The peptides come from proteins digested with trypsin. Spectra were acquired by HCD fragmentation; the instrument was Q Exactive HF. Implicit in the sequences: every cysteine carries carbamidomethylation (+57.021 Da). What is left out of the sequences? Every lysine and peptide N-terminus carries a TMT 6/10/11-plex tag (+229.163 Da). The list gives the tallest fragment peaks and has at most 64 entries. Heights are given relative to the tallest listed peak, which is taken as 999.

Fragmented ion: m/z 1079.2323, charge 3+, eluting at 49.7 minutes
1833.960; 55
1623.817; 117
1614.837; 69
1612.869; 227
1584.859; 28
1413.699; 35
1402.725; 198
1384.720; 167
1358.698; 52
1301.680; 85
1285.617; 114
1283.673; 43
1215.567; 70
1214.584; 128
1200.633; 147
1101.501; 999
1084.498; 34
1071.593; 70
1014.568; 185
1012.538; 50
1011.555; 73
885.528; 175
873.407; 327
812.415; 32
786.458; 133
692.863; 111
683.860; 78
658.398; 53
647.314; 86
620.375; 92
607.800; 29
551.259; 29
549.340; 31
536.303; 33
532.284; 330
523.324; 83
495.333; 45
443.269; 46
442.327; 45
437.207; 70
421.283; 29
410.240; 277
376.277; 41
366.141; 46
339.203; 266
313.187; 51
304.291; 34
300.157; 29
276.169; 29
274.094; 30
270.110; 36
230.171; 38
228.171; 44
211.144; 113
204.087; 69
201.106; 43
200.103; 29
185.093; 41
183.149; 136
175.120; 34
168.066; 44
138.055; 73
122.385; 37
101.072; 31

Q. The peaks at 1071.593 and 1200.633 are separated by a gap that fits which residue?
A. With a residue mass of 129.043, glutamate (E) matches the gap of 129.040.

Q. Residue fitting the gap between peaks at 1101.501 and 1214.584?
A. The two peaks differ by 113.083; this matches leucine or isoleucine (L/I), residue mass 113.084.

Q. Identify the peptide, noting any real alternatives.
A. VLSEQVEGETTPLPLQALPMPEN(deam)GAQTR - 99%

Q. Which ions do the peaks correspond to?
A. y1 +R (175.12) | y2 +T (276.17) | y5 +GAQ (532.28) | y6 +N(deam) (647.31) | y8 +PE (873.41) | y8++ (437.21) | y10 +PM (1101.50) | y10++ (551.26) | y11 +L (1214.58) | y11++ (607.80) | y12 +A (1285.62) | y15 +PLQ (1623.82) | y15++ (812.42) | y17 +PL (1833.96) | b2 +VL (442.33) | b4 +SE (658.40) | b5 +Q (786.46) | b6 +V (885.53) | b7 +E (1014.57) | b8 +G (1071.59) | b9 +E (1200.63) | b10 +T (1301.68) | b11 +T (1402.73) | b13 +PL (1612.87) | b10-H2O (1283.67) | b11-H2O (1384.72) | int. PL-CO (183.15) | int. QA (200.10) | int. PL (211.14) | int. TTP (300.16) | int. LQA (313.19) | int. PLQ (339.20) | int. PLQA (410.24) | int. PLPL (421.28) | int. PLQAL (523.32) | int. PLPLQ (549.34) | int. PLPLQA (620.38) | imm(Q) (101.07) | tag ion (230.17)

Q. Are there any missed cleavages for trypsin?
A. Missed sites: 0.

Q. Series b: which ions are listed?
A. b2, b4, b5, b6, b7, b8, b9, b10, b11 and b13.

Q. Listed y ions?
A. y1, y2, y5, y6, y8, y10, y11, y12, y15 and y17.

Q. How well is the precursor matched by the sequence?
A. Taking 1079.2288 as the calculated m/z, the error equals +3.3 ppm.